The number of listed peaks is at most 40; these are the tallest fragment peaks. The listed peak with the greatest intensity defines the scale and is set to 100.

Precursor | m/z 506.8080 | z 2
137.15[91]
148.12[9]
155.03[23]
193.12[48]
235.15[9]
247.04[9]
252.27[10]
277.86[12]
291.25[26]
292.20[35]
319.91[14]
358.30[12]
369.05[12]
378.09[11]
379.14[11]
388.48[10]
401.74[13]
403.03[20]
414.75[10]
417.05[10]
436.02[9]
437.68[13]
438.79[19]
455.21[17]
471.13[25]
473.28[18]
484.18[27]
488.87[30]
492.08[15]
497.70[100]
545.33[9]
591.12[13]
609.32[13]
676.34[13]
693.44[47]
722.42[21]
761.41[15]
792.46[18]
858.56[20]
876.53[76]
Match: K[+8.0142]DEEVLK[+8.0142]K[+8.0142], 99%
Elemental formula: C25[13C]18H77N5[15N]6O15
Backbone bonds with an ion: 5 of 7
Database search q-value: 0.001
Stretches of unproven order: E3-V5
Ion assignments:
137.15[91] y1-H2O
148.12[9] ?
155.03[23] y1
193.12[48] ?
235.15[9] b2-NH3
247.04[9] ?
252.27[10] b2 or y4(2+)
277.86[12] ?
291.25[26] y2
292.20[35] ?
319.91[14] ?
358.30[12] ?
369.05[12] ?
378.09[11] ?
379.14[11] ?
388.48[10] ?
401.74[13] ?
403.03[20] ?
414.75[10] ?
417.05[10] ?
436.02[9] ?
437.68[13] ?
438.79[19] y7(2+)
455.21[17] ?
471.13[25] ?
473.28[18] ?
484.18[27] ?
488.87[30] ?
492.08[15] ?
497.70[100] precursor-H2O(2+)
545.33[9] ?
591.12[13] ?
609.32[13] b5
676.34[13] ?
693.44[47] ?
722.42[21] b6
761.41[15] y6
792.46[18] ?
858.56[20] b7
876.53[76] y7

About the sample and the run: Biological source: Homo sapiens. Digestion of the proteins employed trypsin. Spectra were acquired by HCD fragmentation; the instrument was Orbitrap Ascend. Fragment masses are of low resolution, good to about 0.5 m/z.